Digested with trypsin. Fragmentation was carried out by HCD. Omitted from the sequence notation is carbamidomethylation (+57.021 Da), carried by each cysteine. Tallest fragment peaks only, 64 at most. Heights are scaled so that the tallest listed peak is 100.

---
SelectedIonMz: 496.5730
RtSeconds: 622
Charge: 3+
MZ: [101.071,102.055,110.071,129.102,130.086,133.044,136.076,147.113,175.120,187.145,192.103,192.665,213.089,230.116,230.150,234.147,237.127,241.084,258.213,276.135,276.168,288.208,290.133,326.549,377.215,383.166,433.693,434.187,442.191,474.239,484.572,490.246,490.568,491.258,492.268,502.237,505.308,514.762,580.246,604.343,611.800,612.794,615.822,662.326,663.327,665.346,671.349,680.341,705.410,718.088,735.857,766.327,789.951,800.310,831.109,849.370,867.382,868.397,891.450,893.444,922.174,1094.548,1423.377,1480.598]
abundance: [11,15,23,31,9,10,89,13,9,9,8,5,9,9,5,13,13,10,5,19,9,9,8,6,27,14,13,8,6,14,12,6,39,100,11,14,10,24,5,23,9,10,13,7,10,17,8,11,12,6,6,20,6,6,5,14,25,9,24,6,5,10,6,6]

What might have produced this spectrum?
1. QETTHGQ[Deamidated]TINTTR (prob. 0.99)

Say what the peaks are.
a1 101.071, imm. E 102.055, imm. H 110.071, y1 175.120, a2 230.116, y4-H2O++ 237.127, b2-NH3 241.084, y2 276.168, b5-H2O++ 290.133, y3 377.215, b7-H2O++ 383.166, b8-H2O++ 433.693, b4-H2O 442.191, y4-NH3 474.239, precursor-H2O+++ 490.568, y4 491.258, y9++ 514.762, b5-NH3 580.246, y5 604.343, y8 891.450

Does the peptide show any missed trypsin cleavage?
Missed sites: 0.